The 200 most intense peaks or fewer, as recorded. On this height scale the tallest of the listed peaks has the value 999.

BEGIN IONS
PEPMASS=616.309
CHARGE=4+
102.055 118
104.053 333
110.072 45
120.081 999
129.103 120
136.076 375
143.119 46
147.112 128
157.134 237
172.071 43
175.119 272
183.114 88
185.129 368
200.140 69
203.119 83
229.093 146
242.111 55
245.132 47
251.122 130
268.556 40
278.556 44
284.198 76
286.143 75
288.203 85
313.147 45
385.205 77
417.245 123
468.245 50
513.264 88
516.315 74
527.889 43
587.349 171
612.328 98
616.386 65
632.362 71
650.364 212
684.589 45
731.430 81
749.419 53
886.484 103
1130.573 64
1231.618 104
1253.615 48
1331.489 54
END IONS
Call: QVDGIVFMGGNITDEHVAEFKR
Chance of being right: 90%
Modifications: none; Monoisotopic mass: 2461.2060 Da; Explained intensity: 54%; Protein: Catabolite control protein A (ccpA, P25144); Residues: 117-138; Organism: Bacillus subtilis; Order taken from the database: Q1-I5, F7-I12, D14-E15, A18-K21
Explained peaks: 102.055 immonium E | 104.053 immonium M | 110.072 immonium H | 120.081 immonium F | 172.071 int GN | 175.119 y1 | 200.140 a2 | 229.093 int GGN | 385.205 int VDGI | 417.245 int GIVF | 513.264 b5 | 612.328 b6 | 632.362 y5-H2O | 650.364 y5 | 731.430 y6-H2O | 749.419 y6 | 886.484 y7 | 1130.573 y9 | 1231.618 b12

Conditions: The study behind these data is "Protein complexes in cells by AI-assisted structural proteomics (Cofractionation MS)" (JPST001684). The biological source of the sample is Bacillus subtilis subsp. subtilis str. 168. Protease used: trypsin. Which instrument? Q Exactive.